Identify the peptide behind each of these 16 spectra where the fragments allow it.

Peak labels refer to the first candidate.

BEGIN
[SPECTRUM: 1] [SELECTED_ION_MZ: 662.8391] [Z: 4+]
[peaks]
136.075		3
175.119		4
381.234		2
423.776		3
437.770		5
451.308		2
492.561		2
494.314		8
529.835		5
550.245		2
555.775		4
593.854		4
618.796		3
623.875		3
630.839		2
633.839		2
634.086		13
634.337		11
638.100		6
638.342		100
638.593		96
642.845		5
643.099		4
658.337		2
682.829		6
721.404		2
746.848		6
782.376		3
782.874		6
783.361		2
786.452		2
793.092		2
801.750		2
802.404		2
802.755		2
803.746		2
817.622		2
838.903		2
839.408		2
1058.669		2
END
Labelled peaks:
175.119: y1
555.775: y9++
381.234: b4++
437.770: b5++
494.314: b6++
1058.669: b7
529.835: b7++
593.854: b8++
618.796: y11-H3PO4++
682.829: y12-H3PO4++
746.848: y13-H3PO4++
782.376: y14-H3PO4++
838.903: y15-H3PO4++
638.342: prec-H3PO4++++
658.337: prec-H2O++++
638.593: prec-H3PO4++++ isotope
782.874: y14-H3PO4++ isotope
839.408: y15-H3PO4++ isotope
Candidates, best first:
  [iTRAQ8plex]-RVNSILAQQGS[Phospho]AFFQNRGDR	90%
Chemical formula: C103[13C]7H179N37[15N]O36P; Calculated mass: 2647.3287 Da; Mass error: -0.5 ppm; Taxon: Phaeodactylum tricornutum; Neutral mass: 2647.327 Da

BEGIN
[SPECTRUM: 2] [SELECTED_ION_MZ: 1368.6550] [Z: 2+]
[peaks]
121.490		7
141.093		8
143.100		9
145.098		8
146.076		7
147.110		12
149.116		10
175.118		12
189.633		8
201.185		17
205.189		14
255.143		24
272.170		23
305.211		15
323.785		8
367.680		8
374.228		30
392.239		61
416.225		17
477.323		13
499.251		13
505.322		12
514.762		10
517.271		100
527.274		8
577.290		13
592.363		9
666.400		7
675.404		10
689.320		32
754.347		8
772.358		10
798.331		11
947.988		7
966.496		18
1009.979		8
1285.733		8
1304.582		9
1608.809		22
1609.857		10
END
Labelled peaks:
175.118: y1
272.170: y2
416.225: y4
517.271: y5
689.320: y7
392.239: b1
505.322: b2
592.363: b3
966.496: b7
255.143: y2-NH3
499.251: y5-H2O
772.358: y8-H3PO4
675.404: b4-H2O
477.323: a2
305.211: whole tag
Candidates, best first:
  [iTRAQ8plex]-SISTSADGTYK[iTRAQ8plex]M[Oxidation]T[Phospho]GDTGSPR	70%
  [iTRAQ8plex]-SISTSADGT[Phospho]YK[iTRAQ8plex]M[Oxidation]TGDTGSPR	15%
  [iTRAQ8plex]-SISTSADGTY[Phospho]K[iTRAQ8plex]M[Oxidation]TGDTGSPR	10%
The peaks do not settle the modification site.
Taxon: Phaeodactylum tricornutum; Neutral mass: 2735.295 Da

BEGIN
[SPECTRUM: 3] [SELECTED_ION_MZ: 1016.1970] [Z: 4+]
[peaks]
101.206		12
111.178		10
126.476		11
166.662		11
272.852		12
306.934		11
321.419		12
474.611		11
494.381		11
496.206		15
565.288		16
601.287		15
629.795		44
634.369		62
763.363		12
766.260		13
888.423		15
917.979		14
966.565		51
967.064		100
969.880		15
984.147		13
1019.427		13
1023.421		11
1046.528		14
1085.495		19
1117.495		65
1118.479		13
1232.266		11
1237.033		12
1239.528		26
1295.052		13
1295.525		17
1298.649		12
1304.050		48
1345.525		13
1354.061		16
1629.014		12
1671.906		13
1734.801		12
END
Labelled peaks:
601.287: y5
1019.427: y18++
1117.495: y20++
1239.528: y22++
1304.050: y23++
634.369: b3
1046.528: b7
1085.495: y20-CH4SO++
1295.052: y23-H2O++
1295.525: y23-NH3++
Candidates, best first:
  [iTRAQ8plex]-SLEPDEAT[Phospho]EVEDEPVVATESREDM[Oxidation]DATDEPEAR	90%
Chemical formula: C155[13C]7H258N42[15N]O74PS; Calculated mass: 4060.7411 Da; Mass error: +4.4 ppm; Taxon: Phaeodactylum tricornutum; Neutral mass: 4060.759 Da

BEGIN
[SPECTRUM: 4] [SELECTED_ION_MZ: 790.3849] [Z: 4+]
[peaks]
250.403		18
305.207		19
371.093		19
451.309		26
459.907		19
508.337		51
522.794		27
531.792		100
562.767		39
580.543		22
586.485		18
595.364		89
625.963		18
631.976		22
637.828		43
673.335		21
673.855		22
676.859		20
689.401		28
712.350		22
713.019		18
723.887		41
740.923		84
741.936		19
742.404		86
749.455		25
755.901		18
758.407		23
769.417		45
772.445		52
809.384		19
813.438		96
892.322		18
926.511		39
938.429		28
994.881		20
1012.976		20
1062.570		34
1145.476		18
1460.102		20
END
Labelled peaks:
451.309: y1
508.337: y2
595.364: y3
742.404: y4
813.438: y5
926.511: y6
1062.570: b7
531.792: b7++
637.828: b9++
723.887: b11++
522.794: b7-H2O++
Candidates, best first:
  [iTRAQ8plex]-RAQSDSIPDATSGM[Oxidation]SS[Phospho]LQLAM[Oxidation]SGK[iTRAQ8plex]	30%
  [iTRAQ8plex]-RAQSDSIPDATSGM[Oxidation]S[Phospho]SLQLAM[Oxidation]SGK[iTRAQ8plex]	25%
  [iTRAQ8plex]-RAQSDSIPDATS[Phospho]GM[Oxidation]SSLQLAM[Oxidation]SGK[iTRAQ8plex]	25%
  [iTRAQ8plex]-RAQSDSIPDAT[Phospho]SGM[Oxidation]SSLQLAM[Oxidation]SGK[iTRAQ8plex]	10%
The peaks do not settle the modification site.
Taxon: Phaeodactylum tricornutum; Neutral mass: 3157.510 Da

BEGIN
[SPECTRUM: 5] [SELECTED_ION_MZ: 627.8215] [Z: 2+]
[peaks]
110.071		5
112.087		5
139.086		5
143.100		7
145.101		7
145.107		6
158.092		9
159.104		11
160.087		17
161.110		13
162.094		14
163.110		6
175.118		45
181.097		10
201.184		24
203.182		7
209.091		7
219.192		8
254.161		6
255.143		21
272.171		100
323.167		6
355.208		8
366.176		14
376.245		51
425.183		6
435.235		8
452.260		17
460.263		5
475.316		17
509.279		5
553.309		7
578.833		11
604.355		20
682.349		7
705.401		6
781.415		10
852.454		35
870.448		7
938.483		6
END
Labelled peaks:
175.118: y1
272.171: y2
376.245: b1
475.316: b2
604.355: b3
705.401: b4
158.092: y1-NH3
254.161: y2-H2O
255.143: y2-NH3
355.208: y3-H3PO4
452.260: y4-H3PO4
553.309: y5-H3PO4
682.349: y6-H3PO4
781.415: y7-H3PO4
578.833: prec-H3PO4++
112.087: Imm-R-NH3
Candidates, best first:
  [iTRAQ8plex]-AVETPT[Phospho]PR	99%
Chemical formula: C44[13C]7H88N14[15N]O19P; Calculated mass: 1253.6324 Da; Mass error: -3.1 ppm; Taxon: Phaeodactylum tricornutum; Neutral mass: 1253.628 Da

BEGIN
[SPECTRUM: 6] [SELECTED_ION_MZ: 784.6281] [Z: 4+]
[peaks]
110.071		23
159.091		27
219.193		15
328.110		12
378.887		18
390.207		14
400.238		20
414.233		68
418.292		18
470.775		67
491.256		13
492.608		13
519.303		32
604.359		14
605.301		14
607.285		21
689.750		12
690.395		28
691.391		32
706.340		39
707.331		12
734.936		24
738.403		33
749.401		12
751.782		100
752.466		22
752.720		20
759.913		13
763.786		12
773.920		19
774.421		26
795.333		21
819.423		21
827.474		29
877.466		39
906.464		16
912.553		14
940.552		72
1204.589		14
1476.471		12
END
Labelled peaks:
390.207: y4
491.256: y5
605.301: y6
706.340: y7
819.423: y8
906.464: y9
795.333: y16++
418.292: b1
690.395: b4
827.474: b5
414.233: b5++
940.552: b6
470.775: b6++
519.303: b7++
738.403: b11++
773.920: b12++
912.553: a6
607.285: internal-PPPPM[Oxidation]A
110.071: Imm-H
774.421: b12++ isotope
Candidates, best first:
  [iTRAQ8plex]-ISNAHLPPPPM[Oxidation]APTS[Phospho]GGGM[Oxidation]SLTNTGGTR	65%
  [iTRAQ8plex]-ISNAHLPPPPM[Oxidation]APT[Phospho]SGGGM[Oxidation]SLTNTGGTR	15%
  [iTRAQ8plex]-ISNAHLPPPPM[Oxidation]APTSGGGM[Oxidation]S[Phospho]LTNTGGTR	5%
The peaks do not settle the modification site.
Taxon: Phaeodactylum tricornutum; Neutral mass: 3134.483 Da

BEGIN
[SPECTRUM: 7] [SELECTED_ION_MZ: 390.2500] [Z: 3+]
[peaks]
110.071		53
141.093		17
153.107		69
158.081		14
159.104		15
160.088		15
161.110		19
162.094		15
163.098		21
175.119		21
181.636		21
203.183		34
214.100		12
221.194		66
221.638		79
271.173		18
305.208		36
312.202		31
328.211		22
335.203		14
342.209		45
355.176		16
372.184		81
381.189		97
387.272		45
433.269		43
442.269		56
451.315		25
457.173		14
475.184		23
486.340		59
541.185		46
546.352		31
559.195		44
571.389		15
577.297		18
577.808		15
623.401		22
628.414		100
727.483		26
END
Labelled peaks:
175.119: y1
387.272: y3
486.340: y4
623.401: y5
312.202: y5++
433.269: b1
546.352: b2
342.209: b3++
271.173: y2-NH3
110.071: Imm-H
Candidates, best first:
  [iTRAQ8plex]-QLHVVLR	90%
Chemical formula: C46[13C]7H93N16[15N]O12; Calculated mass: 1167.7395 Da; Mass error: -9.7 ppm; Taxon: Phaeodactylum tricornutum; Neutral mass: 1167.728 Da

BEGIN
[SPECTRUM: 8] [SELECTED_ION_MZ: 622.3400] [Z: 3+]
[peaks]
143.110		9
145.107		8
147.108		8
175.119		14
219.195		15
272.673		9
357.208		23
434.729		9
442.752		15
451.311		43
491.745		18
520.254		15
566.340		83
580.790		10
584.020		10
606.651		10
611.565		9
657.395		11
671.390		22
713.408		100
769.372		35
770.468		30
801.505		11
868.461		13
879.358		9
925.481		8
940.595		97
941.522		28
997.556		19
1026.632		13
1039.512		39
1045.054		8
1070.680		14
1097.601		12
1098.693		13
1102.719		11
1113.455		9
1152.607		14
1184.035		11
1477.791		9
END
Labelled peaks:
451.311: y1
566.340: y2
713.408: y3
357.208: y3++
997.556: y7
769.372: b4
868.461: b5
925.481: b6
1039.512: b8
1152.607: b9
671.390: b4-H3PO4
770.468: b5-H3PO4
941.522: b8-H3PO4
Candidates, best first:
  [iTRAQ8plex]-ST[Phospho]PVVGGGLFDK[iTRAQ8plex]	80%
  [iTRAQ8plex]-S[Phospho]TPVVGGGLFDK[iTRAQ8plex]	20%
The peaks do not settle the modification site.
Taxon: Phaeodactylum tricornutum; Neutral mass: 1863.998 Da

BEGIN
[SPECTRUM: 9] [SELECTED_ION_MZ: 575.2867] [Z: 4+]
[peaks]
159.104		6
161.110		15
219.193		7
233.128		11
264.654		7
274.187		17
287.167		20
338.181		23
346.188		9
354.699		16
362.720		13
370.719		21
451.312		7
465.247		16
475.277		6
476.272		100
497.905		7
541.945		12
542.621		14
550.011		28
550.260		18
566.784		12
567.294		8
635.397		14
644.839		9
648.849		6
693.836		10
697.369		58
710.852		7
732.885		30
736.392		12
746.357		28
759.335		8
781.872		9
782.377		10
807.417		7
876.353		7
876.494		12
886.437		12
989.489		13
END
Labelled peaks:
451.312: y1
635.397: y3
746.357: y10++
497.905: y10+++
781.872: y11++
476.272: b2
736.392: b4
807.417: b5
648.849: y9-H3PO4++
697.369: y10-H3PO4++
732.885: y11-H3PO4++
782.377: y11++ isotope
Candidates, best first:
  [iTRAQ8plex]-GNPYAPTDRYGS[Phospho]PSK[iTRAQ8plex]	80%
  [iTRAQ8plex]-GNPYAPT[Phospho]DRYGSPSK[iTRAQ8plex]	10%
  none of these	10%
The peaks do not settle the modification site.
Taxon: Phaeodactylum tricornutum; Neutral mass: 2297.118 Da

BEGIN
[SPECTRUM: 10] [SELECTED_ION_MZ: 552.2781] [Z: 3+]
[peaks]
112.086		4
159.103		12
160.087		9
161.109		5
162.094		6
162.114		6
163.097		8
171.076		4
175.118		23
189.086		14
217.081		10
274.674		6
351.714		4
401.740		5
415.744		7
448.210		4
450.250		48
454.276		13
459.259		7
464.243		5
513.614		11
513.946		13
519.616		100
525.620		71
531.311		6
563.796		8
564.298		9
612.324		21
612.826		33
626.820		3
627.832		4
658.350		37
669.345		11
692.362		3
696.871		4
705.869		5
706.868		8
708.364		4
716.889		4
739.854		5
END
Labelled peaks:
175.118: y1
448.210: y4
658.350: y6
274.674: b2++
351.714: b4++
415.744: b5++
531.311: b2-NH3
450.250: b6-H3PO4++
519.616: prec-H3PO4+++
112.086: Imm-R-NH3
Candidates, best first:
  [iTRAQ8plex]-SRPGQS[Phospho]PLSGER	99%
Chemical formula: C58[13C]7H112N22[15N]O25P; Calculated mass: 1653.8143 Da; Mass error: -1.1 ppm; Taxon: Phaeodactylum tricornutum; Neutral mass: 1653.812 Da

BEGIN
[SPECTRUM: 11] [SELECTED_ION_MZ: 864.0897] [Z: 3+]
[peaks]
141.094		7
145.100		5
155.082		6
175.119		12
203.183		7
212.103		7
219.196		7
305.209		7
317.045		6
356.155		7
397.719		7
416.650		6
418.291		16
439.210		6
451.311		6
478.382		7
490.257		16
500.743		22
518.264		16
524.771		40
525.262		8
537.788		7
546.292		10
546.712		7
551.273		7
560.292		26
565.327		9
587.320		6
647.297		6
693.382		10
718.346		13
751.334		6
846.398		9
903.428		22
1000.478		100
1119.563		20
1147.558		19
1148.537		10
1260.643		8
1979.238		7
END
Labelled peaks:
175.119: y1
518.264: y5
718.346: y7
846.398: y9
903.428: y10
1000.478: y11
500.743: y11++
1147.558: y12
1260.643: y13
418.291: b1
565.327: b2
693.382: b3
1119.563: b8-H3PO4
155.082: internal-PG
212.103: internal-PGG
Candidates, best first:
  [iTRAQ8plex]-LM[Oxidation]QTGQS[Phospho]ALLFPGGAAEAQSGR	95%
Chemical formula: C100[13C]7H177N31[15N]O38PS; Calculated mass: 2589.2565 Da; Mass error: -3.6 ppm; Taxon: Phaeodactylum tricornutum; Neutral mass: 2589.247 Da

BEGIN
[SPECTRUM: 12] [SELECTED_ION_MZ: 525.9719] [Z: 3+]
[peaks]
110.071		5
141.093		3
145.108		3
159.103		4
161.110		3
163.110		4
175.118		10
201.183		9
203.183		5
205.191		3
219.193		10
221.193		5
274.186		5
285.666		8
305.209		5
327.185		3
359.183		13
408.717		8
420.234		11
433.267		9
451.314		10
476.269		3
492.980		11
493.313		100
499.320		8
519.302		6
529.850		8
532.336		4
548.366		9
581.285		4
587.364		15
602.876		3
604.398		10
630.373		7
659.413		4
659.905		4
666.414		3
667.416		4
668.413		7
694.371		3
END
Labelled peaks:
175.118: y1
274.186: y2
420.234: b1
519.302: b2
529.850: y7-H3PO4++
602.876: b6-H3PO4++
604.398: a3
493.313: prec-H3PO4+++
Candidates, best first:
  [iTRAQ8plex]-DVIAK[iTRAQ8plex]S[Phospho]VR	90%
Chemical formula: C52[13C]14H119N18[15N]2O21P; Calculated mass: 1574.9007 Da; Mass error: -4.3 ppm; Taxon: Phaeodactylum tricornutum; Neutral mass: 1574.894 Da

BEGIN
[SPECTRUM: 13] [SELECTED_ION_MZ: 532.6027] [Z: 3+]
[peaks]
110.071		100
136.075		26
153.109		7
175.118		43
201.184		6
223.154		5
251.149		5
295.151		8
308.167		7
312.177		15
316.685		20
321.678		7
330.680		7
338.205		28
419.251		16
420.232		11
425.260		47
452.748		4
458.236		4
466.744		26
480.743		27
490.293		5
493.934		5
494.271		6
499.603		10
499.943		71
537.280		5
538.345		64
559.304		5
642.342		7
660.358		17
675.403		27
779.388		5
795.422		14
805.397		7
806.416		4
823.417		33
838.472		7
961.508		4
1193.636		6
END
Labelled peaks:
175.118: y1
312.177: y2
425.260: y3
538.345: y4
675.403: y5
338.205: y5++
838.472: y6
419.251: b1
490.293: b2
295.151: y2-NH3
660.358: b4-H3PO4
823.417: b5-H3PO4
480.743: b6-H3PO4++
537.280: b7-H3PO4++
499.943: prec-H3PO4+++
223.154: internal-HL-CO
251.149: internal-HL
110.071: Imm-H
136.075: Imm-Y
Candidates, best first:
  [iTRAQ8plex]-NAS[Phospho]TYHLLHR	75%
  [iTRAQ8plex]-NAST[Phospho]YHLLHR	25%
The peaks do not settle the modification site.
Taxon: Phaeodactylum tricornutum; Neutral mass: 1594.786 Da

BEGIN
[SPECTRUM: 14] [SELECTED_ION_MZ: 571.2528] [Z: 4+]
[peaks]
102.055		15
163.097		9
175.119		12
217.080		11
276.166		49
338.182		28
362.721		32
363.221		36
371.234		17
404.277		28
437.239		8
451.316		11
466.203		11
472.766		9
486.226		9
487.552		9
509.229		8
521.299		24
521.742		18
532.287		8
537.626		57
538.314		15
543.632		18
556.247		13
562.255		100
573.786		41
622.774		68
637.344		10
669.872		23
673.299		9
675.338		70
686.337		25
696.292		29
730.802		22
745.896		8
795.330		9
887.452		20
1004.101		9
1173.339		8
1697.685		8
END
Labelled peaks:
175.119: y1
276.166: y2
562.255: y5
675.338: y6
486.226: b5++
521.742: b6++
622.774: b8++
696.292: b9++
437.239: b5-H3PO4++
573.786: b8-H3PO4++
730.802: b10-H2O++
795.330: b11-H2O++
217.080: internal-SE
102.055: Imm-E
Candidates, best first:
  [iTRAQ8plex]-RVDS[Phospho]EASDM[Oxidation]SELGNDTR	98%
Chemical formula: C79[13C]7H145N27[15N]O40PS; Calculated mass: 2280.9836 Da; Mass error: -0.7 ppm; Neutral mass: 2280.982 Da

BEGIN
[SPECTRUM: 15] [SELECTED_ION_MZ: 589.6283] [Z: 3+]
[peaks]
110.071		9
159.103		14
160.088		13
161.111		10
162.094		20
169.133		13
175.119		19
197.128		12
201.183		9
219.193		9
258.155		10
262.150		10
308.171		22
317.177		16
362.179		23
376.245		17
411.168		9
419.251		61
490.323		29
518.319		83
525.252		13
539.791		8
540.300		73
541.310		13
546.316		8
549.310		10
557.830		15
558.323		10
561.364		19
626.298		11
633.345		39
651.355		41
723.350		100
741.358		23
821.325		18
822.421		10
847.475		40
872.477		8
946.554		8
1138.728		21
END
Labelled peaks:
175.119: y1
262.150: y2
821.325: y7
411.168: y7++
376.245: b1
651.355: b4
847.475: b6
946.554: b7
525.252: y5-H3PO4
626.298: y6-H3PO4
723.350: y7-H3PO4
362.179: y7-H3PO4++
822.421: y8-H3PO4
546.316: b3-H2O
633.345: b4-H2O
169.133: internal-PV-CO
197.128: internal-PV
110.071: Imm-H
Candidates, best first:
  [iTRAQ8plex]-ASTSPVVPTGHS[Phospho]SR	85%
  [iTRAQ8plex]-ASTSPVVPTGHSS[Phospho]R	10%
The peaks do not settle the modification site.
Chemical formula: C64[13C]7H120N22[15N]O27P; Calculated mass: 1765.8667 Da; Mass error: -2.0 ppm; Taxon: Phaeodactylum tricornutum; Neutral mass: 1765.863 Da

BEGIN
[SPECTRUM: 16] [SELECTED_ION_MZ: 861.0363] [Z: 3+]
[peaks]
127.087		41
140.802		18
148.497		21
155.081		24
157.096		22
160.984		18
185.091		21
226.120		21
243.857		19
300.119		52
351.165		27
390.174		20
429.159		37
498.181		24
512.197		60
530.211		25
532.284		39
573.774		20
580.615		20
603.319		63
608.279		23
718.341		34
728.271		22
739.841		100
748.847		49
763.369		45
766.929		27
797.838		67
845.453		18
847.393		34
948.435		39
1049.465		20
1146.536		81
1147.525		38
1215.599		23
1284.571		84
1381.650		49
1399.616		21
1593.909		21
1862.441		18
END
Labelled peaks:
532.284: y5
603.319: y6
718.341: y7
847.393: y8
948.435: y9
1049.465: y10
1146.536: y11
573.774: y11++
797.838: y15++
351.165: y7-NH3++
608.279: y12-H3PO4++
748.847: y15-H3PO4++
498.181: b5-H2O
728.271: b7-H2O
226.120: internal-AGP
300.119: internal-PSD
429.159: internal-PSDE
530.211: internal-PSDET
Candidates, best first:
  [Acetyl]-SSPSDETIAGPPSS[Phospho]PTTEDAGTQAR	85%
  none of these	15%
Chemical formula: C101H162N29O48P; Calculated mass: 2580.0865 Da; Mass error: +0.2 ppm; Taxon: Phaeodactylum tricornutum; Neutral mass: 2580.087 Da

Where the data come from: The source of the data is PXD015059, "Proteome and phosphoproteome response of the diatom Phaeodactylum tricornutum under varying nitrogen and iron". The sample material stems from Phaeodactylum tricornutum. For digestion, trypsin was used. Acquisition instrument: LTQ Orbitrap Velos.